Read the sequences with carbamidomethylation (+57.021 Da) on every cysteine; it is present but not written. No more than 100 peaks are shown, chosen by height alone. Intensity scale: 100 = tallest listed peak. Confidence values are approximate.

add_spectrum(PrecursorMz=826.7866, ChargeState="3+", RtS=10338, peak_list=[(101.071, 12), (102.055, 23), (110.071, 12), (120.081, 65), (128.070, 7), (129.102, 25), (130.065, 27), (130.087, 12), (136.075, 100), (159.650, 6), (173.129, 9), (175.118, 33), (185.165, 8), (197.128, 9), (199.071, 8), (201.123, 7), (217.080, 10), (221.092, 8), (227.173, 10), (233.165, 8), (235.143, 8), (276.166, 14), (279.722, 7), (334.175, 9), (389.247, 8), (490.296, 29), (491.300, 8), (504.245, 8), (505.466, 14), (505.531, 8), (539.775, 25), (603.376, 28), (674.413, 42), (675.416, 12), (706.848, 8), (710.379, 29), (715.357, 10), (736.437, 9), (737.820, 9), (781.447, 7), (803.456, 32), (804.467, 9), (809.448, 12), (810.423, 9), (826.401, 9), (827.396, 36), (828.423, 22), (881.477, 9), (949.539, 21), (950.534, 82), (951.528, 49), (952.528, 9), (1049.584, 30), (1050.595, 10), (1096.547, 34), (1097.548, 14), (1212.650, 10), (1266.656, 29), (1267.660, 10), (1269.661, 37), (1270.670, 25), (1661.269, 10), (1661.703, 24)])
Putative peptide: LRDPEVVASELGYVFQ(+0.98)AITLTR - high
PTMs: deamidation on Q16
Calculated monoisotopic mass: 2477.3166 Da
Error: +8.6 ppm
Intensity explained: 66%
Species: Homo sapiens
Measured neutral mass: 2477.338 Da
Peak labels:
175.118: y1
276.166: y2
389.247: y3
490.296: y4
603.376: y5
674.413: y6
803.456: y7
950.534: y8
1049.584: y9
1212.650: y10
1269.661: y11
710.379: b6
809.448: b7
1096.547: b10
1266.656: b12
715.357: b13²⁺
539.775: b10-H2O²⁺
706.848: b13-NH3²⁺
781.447: a7
199.071: internal SE-H2O
217.080: internal SE
221.092: internal GY
334.175: internal LGY
102.055: immonium E
120.081: immonium F
136.075: immonium Y
491.300: y4 iso1
675.416: y6 iso1
1050.595: y9 iso1
1097.548: b10 iso1
1267.660: b12 iso1
1270.670: y11 iso1

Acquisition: The origin of the sample is Homo sapiens. Experimental condition: strain: primary erythroid progenitor (CFU-E) cells; material: whole cell lysate; clinical group: healthy donor; treatment: unstimulated, growth factor deprived; method: label-free LC-MS/MS, Q Exactive. Protease used: trypsin. The spectra were recorded with HCD fragmentation.